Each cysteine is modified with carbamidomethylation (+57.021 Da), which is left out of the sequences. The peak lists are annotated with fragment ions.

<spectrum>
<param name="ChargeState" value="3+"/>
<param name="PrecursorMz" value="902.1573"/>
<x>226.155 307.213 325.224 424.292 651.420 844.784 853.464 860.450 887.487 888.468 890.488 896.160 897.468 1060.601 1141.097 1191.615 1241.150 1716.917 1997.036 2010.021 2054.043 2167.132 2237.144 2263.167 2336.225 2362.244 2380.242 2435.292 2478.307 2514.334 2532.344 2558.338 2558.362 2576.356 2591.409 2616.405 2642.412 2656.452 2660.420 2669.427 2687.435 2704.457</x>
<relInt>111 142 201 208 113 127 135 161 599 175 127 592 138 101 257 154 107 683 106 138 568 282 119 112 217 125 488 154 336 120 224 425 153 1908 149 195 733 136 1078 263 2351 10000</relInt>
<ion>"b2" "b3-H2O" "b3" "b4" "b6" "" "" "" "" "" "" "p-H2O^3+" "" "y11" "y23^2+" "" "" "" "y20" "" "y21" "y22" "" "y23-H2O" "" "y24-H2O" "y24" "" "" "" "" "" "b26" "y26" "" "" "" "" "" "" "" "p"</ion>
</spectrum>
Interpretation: KPVVNLGGETLTIGQVAAISTIGNSVK + a calcium ion in place of two protons (+37.947 Da) (site open)
Confidence in the match: 40%
Alternative assignments: none close
Observed mass: 2703.450 Da

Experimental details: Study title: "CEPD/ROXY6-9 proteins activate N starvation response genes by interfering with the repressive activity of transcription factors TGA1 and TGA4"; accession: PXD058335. Sampled organism(s): Arabidopsis thaliana. Sample details: strain: Col-0; material: root; treatment: biotin 150 µM, 1 h; extract: streptavidin pull-down of biotinylated proteins. Proteins were digested with trypsin. Instrument = Q Exactive HF. The peak lists were processed by MaxQuant, which moves fragments of known charge to their 1+ m/z.